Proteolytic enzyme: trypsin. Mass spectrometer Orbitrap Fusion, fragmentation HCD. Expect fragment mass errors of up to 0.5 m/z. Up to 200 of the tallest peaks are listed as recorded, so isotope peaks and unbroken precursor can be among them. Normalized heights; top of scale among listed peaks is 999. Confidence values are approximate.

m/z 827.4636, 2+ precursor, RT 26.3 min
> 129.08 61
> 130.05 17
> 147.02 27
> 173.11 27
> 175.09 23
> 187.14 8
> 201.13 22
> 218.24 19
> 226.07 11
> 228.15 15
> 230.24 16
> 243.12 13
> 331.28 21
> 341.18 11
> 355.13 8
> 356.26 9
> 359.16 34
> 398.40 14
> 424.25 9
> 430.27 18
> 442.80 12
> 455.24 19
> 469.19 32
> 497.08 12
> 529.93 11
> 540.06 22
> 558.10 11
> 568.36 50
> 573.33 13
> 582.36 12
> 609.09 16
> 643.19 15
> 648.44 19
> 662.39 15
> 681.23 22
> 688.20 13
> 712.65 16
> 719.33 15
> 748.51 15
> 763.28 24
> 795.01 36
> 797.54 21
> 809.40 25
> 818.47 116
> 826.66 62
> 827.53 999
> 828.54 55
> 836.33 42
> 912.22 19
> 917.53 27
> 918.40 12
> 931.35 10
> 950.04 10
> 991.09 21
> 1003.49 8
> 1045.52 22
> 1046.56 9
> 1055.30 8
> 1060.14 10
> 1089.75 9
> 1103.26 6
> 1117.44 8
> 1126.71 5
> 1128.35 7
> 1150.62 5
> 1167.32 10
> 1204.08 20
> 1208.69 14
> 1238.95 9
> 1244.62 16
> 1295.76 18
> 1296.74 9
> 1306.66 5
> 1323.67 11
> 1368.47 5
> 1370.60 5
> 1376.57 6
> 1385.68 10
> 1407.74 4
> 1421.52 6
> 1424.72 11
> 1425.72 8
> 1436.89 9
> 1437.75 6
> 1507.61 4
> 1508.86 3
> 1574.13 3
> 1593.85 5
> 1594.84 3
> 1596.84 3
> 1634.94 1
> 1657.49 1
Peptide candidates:
* TKESYKVPYGAVLAK - 99%
Elemental formula: C77H124N18O22
Mass error: -0.7 ppm
Explained intensity: 23%
Bond coverage: 11 of 14
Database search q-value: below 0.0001
Order taken from the database: T1-K2, P8-Y9, G10-A11
Marked peaks: 147.02 [y1], 218.24 [y2], 331.28 [y3], 430.27 [y4], 558.10 [y6], 917.53 [y9], 1045.52 [y10], 1208.69 [y11], 1295.76 [y12], 648.44 [y12^2], 1424.72 [y13], 230.24 [b2], 359.16 [b3], 609.09 [b5], 836.33 [b7], 1323.67 [b12], 662.39 [b12^2], 1436.89 [b13], 1507.61 [b14], 129.08 [y1-H2O], 201.13 [y2-NH3], 1407.74 [y13-NH3], 341.18 [b3-H2O], 719.33 [b6-H2O], 568.36 [b10-H2O^2], 1306.66 [b12-NH3], 918.40 [y9 isotope], 1046.56 [y10 isotope], 1296.74 [y12 isotope], 1425.72 [y13 isotope], 1437.75 [b13 isotope]